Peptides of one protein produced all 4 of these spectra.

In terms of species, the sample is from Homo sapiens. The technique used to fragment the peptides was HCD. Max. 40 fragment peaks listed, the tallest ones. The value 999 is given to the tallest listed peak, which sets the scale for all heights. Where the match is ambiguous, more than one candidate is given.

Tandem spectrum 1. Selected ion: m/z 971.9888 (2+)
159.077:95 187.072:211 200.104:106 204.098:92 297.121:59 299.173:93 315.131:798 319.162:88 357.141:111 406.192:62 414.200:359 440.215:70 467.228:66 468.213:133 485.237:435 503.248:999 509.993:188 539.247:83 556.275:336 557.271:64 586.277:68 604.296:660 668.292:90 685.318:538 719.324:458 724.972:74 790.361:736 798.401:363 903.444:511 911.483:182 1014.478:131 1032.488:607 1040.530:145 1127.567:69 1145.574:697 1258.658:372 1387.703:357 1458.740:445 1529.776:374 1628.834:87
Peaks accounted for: 319.162 [y3+ +GDK]; 406.192 [y4+ +S]; 503.248 [y5+ +P]; 604.296 [y6+ +T]; 719.324 [y7+ +D]; 790.361 [y8+ +A]; 903.444 [y9+ +I]; 1032.488 [y10+ +E]; 1145.574 [y11+ +L]; 1258.658 [y12+ +I]; 1387.703 [y13+ +E]; 1458.740 [y14+ +A]; 1529.776 [y15+ +A]; 1628.834 [y16+ +V]; 187.072 [b2+ +DA]; 315.131 [b3+ +Q]; 414.200 [b4+ +V]; 485.237 [b5+ +A]; 556.275 [b6+ +A]; 685.318 [b7+ +E]; 798.401 [b8+ +I]; 911.483 [b9+ +L]; 1040.530 [b10+ +E]; 1014.478 [y10-H2O+]; 1127.567 [y11-H2O+]; 297.121 [b3-H2O+]; 467.228 [b5-H2O+]; 468.213 [b5-NH3+]; 539.247 [b6-NH3+]; 668.292 [b7-NH3+]; 159.077 [a2+]; 200.104 [internal AQ]; 299.173 [internal AQV]; 357.141 [internal PSGD]
First choice: DAQVAAEILEIADTPSGDK (confident)

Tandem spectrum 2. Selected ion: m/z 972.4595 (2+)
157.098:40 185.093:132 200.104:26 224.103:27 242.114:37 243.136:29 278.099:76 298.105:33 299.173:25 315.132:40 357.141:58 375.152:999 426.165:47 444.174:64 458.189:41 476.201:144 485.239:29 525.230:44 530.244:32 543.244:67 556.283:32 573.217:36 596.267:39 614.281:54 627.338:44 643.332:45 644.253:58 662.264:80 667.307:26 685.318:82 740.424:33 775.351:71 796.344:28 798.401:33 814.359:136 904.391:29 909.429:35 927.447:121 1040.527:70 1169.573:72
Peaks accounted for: 278.099 [y3+ +SGD]; 375.152 [y4+ +P]; 476.201 [y5+ +T]; 662.264 [y7+ +AD]; 775.351 [y8+ +I]; 904.391 [y9+ +E]; 444.174 [b4+]; 543.244 [b5+ +V]; 614.281 [b6+ +A]; 685.318 [b7+ +A]; 814.359 [b8+ +E]; 927.447 [b9+ +I]; 1040.527 [b10+ +L]; 1169.573 [b11+ +E]; 357.141 [y4-H2O+]; 458.189 [y5-H2O+]; 573.217 [y6-H2O+]; 644.253 [y7-H2O+]; 298.105 [b3-H2O+]; 426.165 [b4-H2O+]; 525.230 [b5-H2O+]; 596.267 [b6-H2O+]; 667.307 [b7-H2O+]; 796.344 [b8-H2O+]; 909.429 [b9-H2O+]; 157.098 [internal PS-CO]; 185.093 [internal PS]; 200.104 [internal AQ]; 224.103 [internal PSG-H2O]; 242.114 [internal PSG]; 243.136 [internal EI]; 299.173 [internal AQV]; 315.132 [internal DAQ]
First choice: EDAQVAAEILEIADTPSGD (confident)

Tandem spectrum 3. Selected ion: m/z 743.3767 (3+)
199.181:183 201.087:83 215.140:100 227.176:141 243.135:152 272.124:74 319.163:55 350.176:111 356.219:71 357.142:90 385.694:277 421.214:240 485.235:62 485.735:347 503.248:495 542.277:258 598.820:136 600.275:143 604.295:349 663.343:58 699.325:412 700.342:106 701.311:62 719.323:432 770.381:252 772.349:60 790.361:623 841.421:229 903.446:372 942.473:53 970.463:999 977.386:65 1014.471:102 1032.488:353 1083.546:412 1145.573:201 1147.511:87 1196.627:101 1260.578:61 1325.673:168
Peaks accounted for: 319.163 [y3+ +GDK]; 503.248 [y5+ +PS]; 604.295 [y6+ +T]; 719.323 [y7+ +D]; 790.361 [y8+ +A]; 903.446 [y9+ +I]; 1032.488 [y10+ +E]; 1145.573 [y11+ +L]; 600.275 [b5+]; 350.176 [b6++ +V]; 770.381 [b7+ +A]; 385.694 [b7++]; 841.421 [b8+ +A]; 421.214 [b8++]; 970.463 [b9+ +E]; 485.735 [b9++]; 1083.546 [b10+ +I]; 542.277 [b10++]; 1196.627 [b11+ +L]; 598.820 [b11++]; 1325.673 [b12+ +E]; 663.343 [b12++]; 485.235 [y5-H2O+]; 701.311 [y7-H2O+]; 772.349 [y8-H2O+]; 1014.471 [y10-H2O+]; 942.473 [a9+]; 199.181 [internal IL-CO]; 201.087 [internal AE]; 215.140 [internal EI-CO]; 227.176 [internal IL]; 243.135 [internal EI]; 272.124 [internal AAE]; 356.219 [internal EIL]; 357.142 [internal PSGD]
First choice: REDAQVAAEILEIADTPSGDK (confident)

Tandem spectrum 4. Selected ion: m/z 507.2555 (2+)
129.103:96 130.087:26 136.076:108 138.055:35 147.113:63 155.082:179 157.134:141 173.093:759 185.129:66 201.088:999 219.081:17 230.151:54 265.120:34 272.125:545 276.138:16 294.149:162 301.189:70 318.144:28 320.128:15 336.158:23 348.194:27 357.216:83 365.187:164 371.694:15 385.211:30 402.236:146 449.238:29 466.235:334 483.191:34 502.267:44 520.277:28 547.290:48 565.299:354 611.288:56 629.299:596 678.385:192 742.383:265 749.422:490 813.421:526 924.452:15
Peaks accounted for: 147.113 [y1+ +K]; 294.149 [y2+ +M(ox)]; 365.187 [y3+ +A]; 466.235 [y4+ +T]; 629.299 [y5+ +Y]; 742.383 [y6+ +L]; 371.694 [y6++]; 813.421 [y7+ +A]; 201.088 [b2+ +AE]; 272.125 [b3+ +A]; 385.211 [b4+ +L]; 129.103 [y1-H2O+]; 130.087 [y1-NH3+]; 230.151 [y2-CH4SO+]; 276.138 [y2-H2O+]; 301.189 [y3-CH4SO+]; 402.236 [y4-CH4SO+]; 565.299 [y5-CH4SO+]; 611.288 [y5-H2O+]; 678.385 [y6-CH4SO+]; 749.422 [y7-CH4SO+]; 924.452 [y8-H2O+]; 173.093 [a2+]; 357.216 [a4+]; 157.134 [internal AL-CO]; 185.129 [internal AL]; 219.081 [internal AM(ox)]; 265.120 [internal YT]; 318.144 [internal YTA-H2O]; 320.128 [internal TAM(ox)]; 336.158 [internal YTA]; 348.194 [internal ALY]; 449.238 [internal ALYT]; 483.191 [internal YTAM(ox)]; 136.076 [imm(Y)]
First choice: AEALYTAM(ox)K (confident)

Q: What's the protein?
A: Annexin A6 (ANXA6, P08133).

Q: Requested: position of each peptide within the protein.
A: AEALYTAMK (26-34), REDAQVAAEILEIADTPSGDK (520-540), EDAQVAAEILEIADTPSGD (521-539), DAQVAAEILEIADTPSGDK (522-540).

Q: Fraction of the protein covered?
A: 30/673 residues (4%).